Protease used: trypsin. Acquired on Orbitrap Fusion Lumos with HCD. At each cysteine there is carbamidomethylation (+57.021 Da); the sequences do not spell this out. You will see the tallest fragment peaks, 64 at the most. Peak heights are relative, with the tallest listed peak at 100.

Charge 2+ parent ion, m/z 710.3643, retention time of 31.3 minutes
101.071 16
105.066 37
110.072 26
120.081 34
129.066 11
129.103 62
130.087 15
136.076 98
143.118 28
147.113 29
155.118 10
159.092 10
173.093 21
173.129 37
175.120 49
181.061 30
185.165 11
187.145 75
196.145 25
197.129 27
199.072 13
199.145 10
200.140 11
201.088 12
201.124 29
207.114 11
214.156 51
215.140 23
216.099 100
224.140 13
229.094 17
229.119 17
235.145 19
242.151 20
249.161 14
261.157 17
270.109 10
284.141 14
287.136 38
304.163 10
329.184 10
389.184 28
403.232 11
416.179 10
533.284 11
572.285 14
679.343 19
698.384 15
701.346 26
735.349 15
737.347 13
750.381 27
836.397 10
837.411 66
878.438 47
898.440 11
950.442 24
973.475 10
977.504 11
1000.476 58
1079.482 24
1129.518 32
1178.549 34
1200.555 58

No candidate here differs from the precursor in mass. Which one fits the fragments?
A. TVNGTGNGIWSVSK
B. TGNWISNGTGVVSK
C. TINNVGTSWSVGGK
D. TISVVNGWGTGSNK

Choice C (TINNVGTSWSVGGK). Ion matches (b and y): 3 for A, 2 for B, 7 for C and 3 for D.

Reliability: 99%
Explained peaks:
* 147.113 = y1
* 261.157 = y3
* 878.438 = y9
* 977.504 = y10
* 215.140 = b2
* 329.184 = b3
* 973.475 = b9
* 129.103 = y1-H2O
* 130.087 = y1-NH3
* 197.129 = b2-H2O
* 187.145 = a2
* 159.092 = immonium W
Probable second peptide in the scan: QIVENTYAYYR, charge 2, m/z 710.35; its peaks: y1 175.120, b2 242.151, y4 572.285, y5 735.349, y6 836.397, y7 950.442, y8 1079.482, y9 1178.549